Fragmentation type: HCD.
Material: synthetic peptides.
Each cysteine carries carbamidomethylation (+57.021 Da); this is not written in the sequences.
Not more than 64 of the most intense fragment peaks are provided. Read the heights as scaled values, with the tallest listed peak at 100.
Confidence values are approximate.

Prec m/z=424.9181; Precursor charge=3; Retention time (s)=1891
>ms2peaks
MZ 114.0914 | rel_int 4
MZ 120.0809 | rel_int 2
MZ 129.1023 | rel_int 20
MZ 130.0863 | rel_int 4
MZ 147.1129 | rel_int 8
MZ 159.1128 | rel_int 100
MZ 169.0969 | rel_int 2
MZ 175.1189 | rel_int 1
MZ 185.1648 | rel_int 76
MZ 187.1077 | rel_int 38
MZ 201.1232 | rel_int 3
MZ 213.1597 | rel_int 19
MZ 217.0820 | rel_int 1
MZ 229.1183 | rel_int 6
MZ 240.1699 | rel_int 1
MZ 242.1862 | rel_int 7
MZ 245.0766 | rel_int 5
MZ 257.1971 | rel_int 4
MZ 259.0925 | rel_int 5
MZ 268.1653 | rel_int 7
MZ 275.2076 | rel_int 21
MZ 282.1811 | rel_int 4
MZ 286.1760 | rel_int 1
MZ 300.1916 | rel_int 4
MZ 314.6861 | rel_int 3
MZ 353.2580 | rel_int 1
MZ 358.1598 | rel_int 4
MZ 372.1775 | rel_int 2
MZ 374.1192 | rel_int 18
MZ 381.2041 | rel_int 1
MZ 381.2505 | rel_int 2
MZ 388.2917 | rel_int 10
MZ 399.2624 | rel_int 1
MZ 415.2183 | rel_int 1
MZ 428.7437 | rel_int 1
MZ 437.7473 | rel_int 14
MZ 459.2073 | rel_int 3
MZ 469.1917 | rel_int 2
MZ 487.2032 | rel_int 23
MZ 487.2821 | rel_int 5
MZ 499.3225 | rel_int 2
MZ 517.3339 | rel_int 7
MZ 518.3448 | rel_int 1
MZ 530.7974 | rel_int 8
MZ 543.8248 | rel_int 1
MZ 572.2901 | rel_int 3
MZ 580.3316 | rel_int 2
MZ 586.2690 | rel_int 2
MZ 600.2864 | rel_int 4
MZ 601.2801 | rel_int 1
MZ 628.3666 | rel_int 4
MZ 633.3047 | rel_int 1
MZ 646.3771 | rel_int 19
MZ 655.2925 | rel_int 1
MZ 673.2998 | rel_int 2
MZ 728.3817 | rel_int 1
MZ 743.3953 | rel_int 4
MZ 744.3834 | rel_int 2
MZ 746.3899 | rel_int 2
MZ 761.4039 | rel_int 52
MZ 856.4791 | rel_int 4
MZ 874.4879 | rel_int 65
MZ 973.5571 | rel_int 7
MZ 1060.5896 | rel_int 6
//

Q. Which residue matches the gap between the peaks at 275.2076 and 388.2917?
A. The observed gap, 113.0841, agrees with the residue mass of leucine or isoleucine (L/I), 113.0841.

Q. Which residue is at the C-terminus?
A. K, that is, lysine.

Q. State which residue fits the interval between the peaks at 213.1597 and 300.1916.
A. Difference 87.0319, in line with serine (S) (residue mass 87.0320).

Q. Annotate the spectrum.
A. 147.1129 = y1 | 275.2076 = y2 | 388.2917 = y3 | 517.3339 = y4 | 646.3771 = y5 | 761.4039 = y6 | 381.2041 = y6++ | 874.4879 = y7 | 437.7473 = y7++ | 973.5571 = y8 | 487.2821 = y8++ | 1060.5896 = y9 | 530.7974 = y9++ | 580.3316 = y10++ | 213.1597 = b2 | 300.1916 = b3 | 399.2624 = b4 | 129.1023 = y1-H2O | 130.0863 = y1-NH3 | 257.1971 = y2-H2O | 499.3225 = y4-H2O | 628.3666 = y5-H2O | 314.6861 = y5-H2O++ | 743.3953 = y6-H2O | 744.3834 = y6-NH3 | 856.4791 = y7-H2O | 428.7437 = y7-H2O++ | 282.1811 = b3-H2O | 381.2505 = b4-H2O | 185.1648 = a2 | 159.1128 = internal VS-CO | 169.0969 = internal VS-H2O | 187.1077 = internal VS | 201.1232 = internal ID-CO | 217.0820 = internal DE-CO | 229.1183 = internal ID | 242.1862 = internal IK | 245.0766 = internal DE | 259.0925 = internal EE | 268.1653 = internal VSV-H2O | 286.1760 = internal VSV | 358.1598 = internal IDE | 372.1775 = internal EEI | 374.1192 = internal DEE | 415.2183 = internal SVID | 487.2032 = internal IDEE

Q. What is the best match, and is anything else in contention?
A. IVSVIDEEIKK
Assignment confidence: confident

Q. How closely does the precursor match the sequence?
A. Theory gives m/z 424.9185; the error is then -0.9 ppm.